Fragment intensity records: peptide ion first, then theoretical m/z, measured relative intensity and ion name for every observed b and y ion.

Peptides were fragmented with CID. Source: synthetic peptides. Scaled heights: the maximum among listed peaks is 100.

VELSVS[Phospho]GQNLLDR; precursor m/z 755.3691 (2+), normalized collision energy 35
(229.118, 14) (b2)
(290.146, 17) (y2)
(342.202, 13) (b3)
(403.230, 26) (y3)
(408.222, 1) (y7²⁺)
(429.234, 10) (b4)
(516.314, 20) (y4)
(528.303, 9) (b5)
(541.255, 6) (y9²⁺)
(584.772, 10) (y10²⁺)
(630.357, 41) (y5)
(641.314, 100) (y11²⁺)
(695.301, 5) (b6)
(705.835, 39) (y12²⁺)
(758.416, 1) (y6)
(815.437, 26) (y7)
(880.381, 6) (b8)
(982.435, 61) (y8)
(994.424, 7) (b9)
(1081.504, 17) (y9)
(1107.508, 9) (b10)
(1168.536, 34) (y10)
(1220.592, 8) (b11)
(1281.620, 10) (y11)
(1335.619, 6) (b12)

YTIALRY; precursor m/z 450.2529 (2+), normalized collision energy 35
(182.081, 9) (y1)
(265.118, 43) (b2)
(318.197, 8) (y5²⁺)
(338.182, 7) (y2)
(359.716, 33) (b6²⁺)
(378.202, 4) (b3)
(522.303, 50) (y4)
(562.324, 2) (b5)
(635.388, 100) (y5)
(718.425, 18) (b6)
(736.435, 7) (y6)

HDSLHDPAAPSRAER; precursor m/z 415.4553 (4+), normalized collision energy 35
(175.119, 2) (y1)
(253.093, 4) (b2)
(295.638, 21) (b5²⁺)
(318.842, 29) (y9³⁺)
(353.151, 73) (b6²⁺)
(357.184, 3) (y10³⁺)
(358.196, 3) (y6²⁺)
(393.714, 6) (y7²⁺)
(401.678, 1) (b7²⁺)
(402.871, 5) (y11³⁺)
(429.233, 8) (y8²⁺)
(437.196, 1) (b8²⁺)
(453.209, 9) (b4)
(469.576, 2) (y13³⁺)
(477.759, 100) (y9²⁺)
(495.567, 2) (b14³⁺)
(507.918, 10) (y14³⁺)
(535.273, 20) (y10²⁺)
(590.268, 2) (b5)
(705.295, 6) (b6)

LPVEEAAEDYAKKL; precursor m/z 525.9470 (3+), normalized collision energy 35
(211.144, 6) (b2)
(260.197, 6) (y2)
(311.700, 9) (y5²⁺)
(369.213, 12) (y6²⁺)
(433.735, 3) (y7²⁺)
(459.329, 9) (y4)
(469.253, 6) (y8²⁺)
(504.772, 9) (y9²⁺)
(569.293, 12) (y10²⁺)
(622.392, 6) (y5)
(633.814, 34) (y11²⁺)
(639.335, 6) (b6)
(683.348, 81) (y12²⁺)
(710.372, 6) (b7)
(722.870, 9) (b13²⁺)
(731.875, 100) (y13²⁺)
(737.419, 6) (y6)
(839.415, 3) (b8)
(954.441, 6) (b9)

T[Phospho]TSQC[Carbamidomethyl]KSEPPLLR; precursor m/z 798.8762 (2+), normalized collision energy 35
(283.069, 1) (b2)
(288.203, 2) (y2)
(595.393, 25) (y5)
(614.329, 4) (y10²⁺)
(658.190, 12) (b5)
(708.369, 17) (y12²⁺)
(724.435, 100) (y6)
(811.467, 5) (y7)
(939.562, 2) (y8)
(1002.360, 7) (b8)
(1099.413, 1) (b9)
(1422.633, 1) (b12)